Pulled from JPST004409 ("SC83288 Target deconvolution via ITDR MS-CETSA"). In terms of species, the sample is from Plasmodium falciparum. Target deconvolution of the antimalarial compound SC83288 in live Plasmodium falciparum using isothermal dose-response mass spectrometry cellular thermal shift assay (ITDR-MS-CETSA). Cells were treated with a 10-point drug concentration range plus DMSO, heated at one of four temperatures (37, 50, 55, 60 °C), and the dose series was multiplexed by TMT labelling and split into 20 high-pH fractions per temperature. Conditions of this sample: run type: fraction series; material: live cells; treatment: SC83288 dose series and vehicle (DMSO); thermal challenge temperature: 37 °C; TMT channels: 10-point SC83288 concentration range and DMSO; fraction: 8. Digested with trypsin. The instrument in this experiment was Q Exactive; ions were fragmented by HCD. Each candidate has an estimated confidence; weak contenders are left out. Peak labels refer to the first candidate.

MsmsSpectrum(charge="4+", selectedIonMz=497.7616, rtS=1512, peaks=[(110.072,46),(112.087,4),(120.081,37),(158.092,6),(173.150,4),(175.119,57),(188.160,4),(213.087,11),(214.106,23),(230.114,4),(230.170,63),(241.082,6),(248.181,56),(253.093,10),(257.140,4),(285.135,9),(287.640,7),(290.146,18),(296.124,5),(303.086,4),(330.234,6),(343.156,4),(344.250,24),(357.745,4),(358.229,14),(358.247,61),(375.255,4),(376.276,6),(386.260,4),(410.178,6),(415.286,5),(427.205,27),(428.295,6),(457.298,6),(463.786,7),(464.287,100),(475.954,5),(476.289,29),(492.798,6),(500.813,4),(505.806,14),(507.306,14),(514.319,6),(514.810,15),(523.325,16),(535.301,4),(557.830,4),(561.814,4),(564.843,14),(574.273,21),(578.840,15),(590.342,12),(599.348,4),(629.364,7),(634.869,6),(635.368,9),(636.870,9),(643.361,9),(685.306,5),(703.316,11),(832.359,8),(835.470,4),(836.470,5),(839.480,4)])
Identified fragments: 110.072: immonium H, 112.087: immonium R-NH3, 120.081: immonium F, 158.092: y1-NH3, 175.119: y1, 213.087: int(PD), 214.106: y3^2, 230.114: int(TQ), 230.170: cleaved tag, 253.093: int(HD), 257.140: int(FH-CO), 285.135: int(FH), 287.640: y4^2, 290.146: y2, 330.234: a1, 343.156: y5-H2O^2, 358.229: b1, 358.247: b2^2, 410.178: y3-NH3, 427.205: y3, 464.287: b4^2, 505.806: b5-H2O^2, 514.810: b5^2, 574.273: y4, 578.840: b6^2, 643.361: b7^2, 685.306: y5-H2O, 703.316: y5, 832.359: y6
Proposed sequence: (+229.16)-QK(+229.16)PDTQEEFHDR
How sure: high
Mods: a TMT 6/10/11-plex tag on the N-terminus and a TMT 6/10/11-plex tag on K2
Calculated mass: 1987.0165 Da
Share of listed intensity explained: 66%
Cleavages seen: 10 of 11
Neutral mass: 1987.017 Da
Order not shown by the fragments: P3-D4